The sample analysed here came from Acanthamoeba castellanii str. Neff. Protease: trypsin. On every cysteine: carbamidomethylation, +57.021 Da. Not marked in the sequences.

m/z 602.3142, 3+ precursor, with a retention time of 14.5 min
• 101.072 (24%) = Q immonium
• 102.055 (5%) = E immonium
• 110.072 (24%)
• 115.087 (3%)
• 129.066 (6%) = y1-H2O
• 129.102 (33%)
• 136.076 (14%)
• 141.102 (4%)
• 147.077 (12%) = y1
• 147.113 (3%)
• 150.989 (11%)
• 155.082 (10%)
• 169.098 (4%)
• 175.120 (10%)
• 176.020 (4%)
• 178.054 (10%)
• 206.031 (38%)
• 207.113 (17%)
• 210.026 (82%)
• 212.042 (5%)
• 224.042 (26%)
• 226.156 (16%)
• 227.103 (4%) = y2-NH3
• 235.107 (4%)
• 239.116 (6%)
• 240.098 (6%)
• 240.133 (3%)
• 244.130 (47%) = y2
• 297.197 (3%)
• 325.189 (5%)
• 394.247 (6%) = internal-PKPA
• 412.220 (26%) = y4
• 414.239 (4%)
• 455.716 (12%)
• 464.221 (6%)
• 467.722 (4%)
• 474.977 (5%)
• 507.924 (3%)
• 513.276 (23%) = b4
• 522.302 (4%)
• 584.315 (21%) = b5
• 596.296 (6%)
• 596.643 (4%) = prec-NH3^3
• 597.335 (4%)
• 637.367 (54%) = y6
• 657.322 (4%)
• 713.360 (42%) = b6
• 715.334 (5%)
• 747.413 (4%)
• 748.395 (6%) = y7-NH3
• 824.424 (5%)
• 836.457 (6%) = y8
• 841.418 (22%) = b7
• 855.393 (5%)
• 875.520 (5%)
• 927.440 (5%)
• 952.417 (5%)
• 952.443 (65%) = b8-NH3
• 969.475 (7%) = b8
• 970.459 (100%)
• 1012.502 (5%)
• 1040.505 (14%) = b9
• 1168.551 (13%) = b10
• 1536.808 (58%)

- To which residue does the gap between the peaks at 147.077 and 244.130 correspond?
  The two peaks differ by 97.053; this matches proline (P), residue mass 97.053.

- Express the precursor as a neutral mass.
  From (m/z − 1.00728) × 3 we get 1803.921 Da.

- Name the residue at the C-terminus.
  Glutamine (Q).

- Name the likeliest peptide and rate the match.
  1. DRQIAEQQAQPKPAPQ - near certain, 99%